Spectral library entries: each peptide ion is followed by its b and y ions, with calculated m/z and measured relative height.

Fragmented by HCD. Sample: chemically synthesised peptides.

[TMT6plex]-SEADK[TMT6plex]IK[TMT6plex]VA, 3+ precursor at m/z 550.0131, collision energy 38
317.202	100	b1
446.245	180	b2
495.287	140	b5^2
508.865	999	y5^2
517.282	60	b3
546.381	210	y3
551.829	120	b6^2
566.379	70	y6^2
601.897	210	y7^2
632.309	599	b4
659.465	70	y4
666.419	110	y8^2
989.567	10	b5
1102.651	20	b6

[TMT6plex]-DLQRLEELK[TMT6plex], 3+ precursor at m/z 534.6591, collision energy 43
245.184	20	y2^2
345.197	989	b1
371.724	350	b4^2
376.276	999	y1
458.281	659	b2
489.360	579	y2
492.787	240	b6^2
508.819	40	y6^2
557.309	280	b7^2
572.848	50	y7^2
586.340	340	b3
613.851	60	b8^2
618.402	390	y3
629.390	470	y8^2
742.441	30	b4
747.445	280	y4
860.529	150	y5
984.568	30	b6
1113.610	40	b7
1226.694	20	b8

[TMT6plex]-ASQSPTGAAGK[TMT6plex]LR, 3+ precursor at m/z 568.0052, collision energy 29
175.119	999	y1
288.203	50	y2
301.207	290	b1
351.745	60	y4^2
388.239	220	b2
422.782	90	y6^2
451.293	130	y7^2
516.298	500	b3
550.343	500	y9^2
593.859	290	y10^2
603.330	919	b4
657.888	140	y11^2
701.404	519	y12^2
702.482	90	y4
707.906	320	b11^2
764.448	430	b12^2
801.430	170	b6
844.557	80	y6
858.452	150	b7
901.578	200	y7
929.489	90	b8
1000.526	70	b9
1002.626	160	y8
1099.678	519	y9
1186.711	210	y10

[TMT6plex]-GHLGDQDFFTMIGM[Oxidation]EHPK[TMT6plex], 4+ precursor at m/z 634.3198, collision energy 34
212.629	30	b2^2
237.168	20	y2^2
269.171	40	b3^2
287.192	20	b1
297.682	80	b4^2
305.697	50	y3^2
355.195	320	b5^2
376.276	70	y1
419.224	170	b6^2
424.251	290	b2
443.736	30	y5^2
472.247	160	y6^2
473.328	649	y2
476.738	999	b7^2
528.270	20	y11^3
528.789	160	y7^2
537.335	90	b3
550.272	210	b8^2
594.309	150	y8^2
610.387	60	y3
623.806	50	b9^2
644.833	260	y9^2
674.330	30	b10^2
709.383	110	b5
718.367	130	y10^2
739.430	30	y4
791.902	50	y11^2
837.442	10	b6
849.415	30	y12^2
943.487	40	y6
952.469	60	b7
1099.537	20	b8

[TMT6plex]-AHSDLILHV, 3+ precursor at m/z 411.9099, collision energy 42
118.086	20	y1
219.637	220	b2^2
255.145	270	y2
263.153	80	b3^2
301.207	410	b1
320.666	999	b4^2
377.208	70	b5^2
438.266	160	b2
525.298	20	b3
640.325	390	b4
753.409	90	b5
866.493	10	b6

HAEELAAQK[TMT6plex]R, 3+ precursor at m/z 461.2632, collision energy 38
175.119	310	y1
209.103	400	b2
366.240	40	y4^2
401.758	80	y5^2
458.301	150	y6^2
467.188	60	b4
522.822	270	y7^2
580.273	60	b5
587.343	609	y8^2
622.862	999	y9^2
731.473	50	y4
802.510	50	y5

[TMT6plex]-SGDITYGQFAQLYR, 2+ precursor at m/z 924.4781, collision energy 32
175.119	280	y1
317.202	140	b1
338.182	60	y2
374.224	50	b2
451.266	50	y3
489.251	999	b3
579.325	40	y4
602.335	200	b4
650.362	70	y5
703.382	230	b5
797.430	60	y6
866.446	160	b6
923.467	100	b7
982.510	170	y8
1051.526	210	b8
1145.574	150	y9
1198.594	90	b9
1246.621	220	y10
1269.631	90	b10
1359.706	410	y11
1397.690	90	b11
1474.733	40	y12
1510.774	40	b12
1531.754	90	y13
1673.837	50	b13

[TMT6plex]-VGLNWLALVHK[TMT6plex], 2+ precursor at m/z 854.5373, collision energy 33
329.239	140	b1
376.276	819	y1
386.260	120	b2
499.344	120	b3
513.335	999	y2
612.403	280	y3
613.387	490	b4
725.487	210	y4
796.524	240	y5
799.466	430	b5
909.608	150	y6
912.550	410	b6
983.588	549	b7
1195.740	350	b9

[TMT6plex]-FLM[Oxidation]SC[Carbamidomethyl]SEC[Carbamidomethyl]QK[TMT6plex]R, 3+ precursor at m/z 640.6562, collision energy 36
175.119	937	y1
266.692	125	y2^2
330.721	94	y3^2
377.239	843	b1
410.737	999	y4^2
475.258	219	y5^2
490.323	656	b2
518.774	187	y6^2
598.789	562	y7^2
637.358	156	b3
642.305	406	y8^2
715.823	94	y9^2
724.390	187	b4
772.365	219	y10^2
873.425	125	b10^2
884.421	125	b5
949.509	94	y5
1100.495	94	b7
1283.603	156	y8
1543.723	219	y10

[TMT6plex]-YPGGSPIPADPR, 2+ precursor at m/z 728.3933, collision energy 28
175.119	30	y1
272.172	999	y2
393.234	100	b1
691.361	20	b5
901.498	20	b7
1063.553	20	y11
1184.615	180	b10

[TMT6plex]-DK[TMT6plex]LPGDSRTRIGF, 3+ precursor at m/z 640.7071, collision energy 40
166.086	100	y1
223.108	70	y2
351.731	140	b2^2
375.224	10	y6^2
408.273	140	b3^2
418.741	999	y7^2
476.254	10	y8^2
485.310	20	b5^2
492.293	40	y4
542.824	240	b6^2
553.291	50	y10^2
586.340	260	b7^2
593.341	100	y5
609.833	10	y11^2
702.455	100	b2
714.914	20	b9^2
749.442	20	y6
815.539	70	b3
836.474	90	y7
1084.640	150	b6
1105.575	20	y10

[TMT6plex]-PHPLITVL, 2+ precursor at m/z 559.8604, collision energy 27
231.170	158	y2
332.218	53	y3
337.713	263	b4^2
394.255	421	b5^2
444.779	999	b6^2
494.313	394	b7^2
674.419	105	b4
787.503	263	b5
888.550	158	b6
987.619	26	b7

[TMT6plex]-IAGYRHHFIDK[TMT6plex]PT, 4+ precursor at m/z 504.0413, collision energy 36
217.118	559	y2
343.254	40	b1
355.537	140	b7^3
395.742	140	b5^2
404.559	100	b8^3
414.291	20	b2
442.254	30	b9^3
464.272	430	b6^2
471.313	20	b3
480.596	270	b10^3
532.801	999	b7^2
574.376	140	y3
599.682	400	b11^3
606.335	170	b8^2
634.376	10	b4
662.877	20	b9^2
689.403	150	y4
720.391	340	b10^2
790.477	20	b5
802.487	70	y5